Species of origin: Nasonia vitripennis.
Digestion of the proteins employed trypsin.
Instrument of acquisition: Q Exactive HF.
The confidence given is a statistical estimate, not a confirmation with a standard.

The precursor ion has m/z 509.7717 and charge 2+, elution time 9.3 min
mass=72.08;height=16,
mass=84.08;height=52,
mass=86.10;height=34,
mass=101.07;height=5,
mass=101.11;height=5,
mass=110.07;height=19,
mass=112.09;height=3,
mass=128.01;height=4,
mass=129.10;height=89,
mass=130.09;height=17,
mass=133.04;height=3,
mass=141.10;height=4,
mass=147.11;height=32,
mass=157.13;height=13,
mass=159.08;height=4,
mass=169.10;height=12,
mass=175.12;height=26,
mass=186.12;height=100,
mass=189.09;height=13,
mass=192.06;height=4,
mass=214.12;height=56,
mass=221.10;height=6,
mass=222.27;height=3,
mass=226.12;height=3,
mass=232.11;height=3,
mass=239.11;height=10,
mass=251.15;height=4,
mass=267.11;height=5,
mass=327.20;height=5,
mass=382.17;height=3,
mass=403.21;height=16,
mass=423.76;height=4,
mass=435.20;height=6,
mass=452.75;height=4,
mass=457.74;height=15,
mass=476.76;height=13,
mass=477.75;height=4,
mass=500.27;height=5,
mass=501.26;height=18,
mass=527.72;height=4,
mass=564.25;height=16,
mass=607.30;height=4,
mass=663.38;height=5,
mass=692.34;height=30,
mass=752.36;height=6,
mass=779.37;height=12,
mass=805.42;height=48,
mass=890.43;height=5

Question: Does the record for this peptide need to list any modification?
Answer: Yes. Modification(s): carbamidomethylation on C6.

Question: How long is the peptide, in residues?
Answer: 8 residues in total.

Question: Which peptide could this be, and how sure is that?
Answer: NVIKEC[Carbamidomethyl]QK
Estimated confidence: very high, 99%
Other possibilities: none in contention

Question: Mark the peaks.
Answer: {"imm. V": 72.08, "imm. K-NH3": 84.08, "imm. L/I": 86.10, "imm. Q": 101.07, "imm. K": 101.11, "y1-H2O": 129.10, "y1-NH3": 130.09, "imm. C(cam)": 133.04, "y1": 147.11, "a2": 186.12, "b2": 214.12, "b3": 327.20, "y6++": 403.21, "y3": 435.20, "y7++": 452.75, "precursor-NH3++": 501.26, "y4": 564.25, "y5": 692.34, "y6": 805.42}

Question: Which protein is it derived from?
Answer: Phospholipid/glycerol acyltransferase domain-containing protein (100115025, A0A7M7G5C7), residues 599 to 606.

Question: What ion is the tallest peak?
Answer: The peak at m/z 186.12 is the ion a2, which here means the first 2 residues (NV), charge 1+, minus CO.

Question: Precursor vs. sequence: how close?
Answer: Using the theoretical m/z of 509.7711, one obtains an error of +1.1 ppm.

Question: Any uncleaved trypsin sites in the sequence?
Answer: The number of missed sites is 1: after K4.